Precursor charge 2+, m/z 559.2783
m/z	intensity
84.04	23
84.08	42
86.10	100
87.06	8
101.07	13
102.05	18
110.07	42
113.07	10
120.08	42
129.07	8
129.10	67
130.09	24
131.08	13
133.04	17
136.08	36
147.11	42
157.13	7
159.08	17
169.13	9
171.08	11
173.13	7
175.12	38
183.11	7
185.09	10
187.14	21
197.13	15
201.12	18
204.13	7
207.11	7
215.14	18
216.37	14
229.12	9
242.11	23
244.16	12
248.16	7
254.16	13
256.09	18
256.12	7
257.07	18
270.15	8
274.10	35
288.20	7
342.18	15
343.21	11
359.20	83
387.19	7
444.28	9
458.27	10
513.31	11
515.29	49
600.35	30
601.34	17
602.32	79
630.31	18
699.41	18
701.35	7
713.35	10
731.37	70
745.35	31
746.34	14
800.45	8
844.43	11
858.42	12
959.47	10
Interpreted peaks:
86.10,imm(L/I)
359.20,y3
602.32,y6
731.37,y7
515.29,y5
175.12,y1
274.10,b3
84.04,imm(E-H2O)
256.09,b3-H2O
102.05,imm(E)
159.08,b2
342.18,y3-NH3
131.08,a2
959.47,y9
458.27,y4
713.35,y7-H2O
387.19,b4
Suggested sequence: ASS[Formyl]LESGVPSR
Estimated confidence: good, 90%
Other candidates: none close
Mods: formylation on S3
Monoisotopic mass: 1116.5411 Da
Precursor mass error: +0.8 ppm
Intensity explained: 43%
Cleavages seen: 8 of 10
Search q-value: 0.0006
Order not shown by the fragments: A1-S2, P9-S10

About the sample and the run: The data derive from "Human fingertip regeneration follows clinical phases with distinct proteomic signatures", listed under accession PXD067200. Organism(s): Homo sapiens. The sample: material: wound fluid; clinical group: fingertip amputation wound; treatment: silicone finger cap. The sample was digested using trypsin. The spectra were recorded on Q Exactive HF.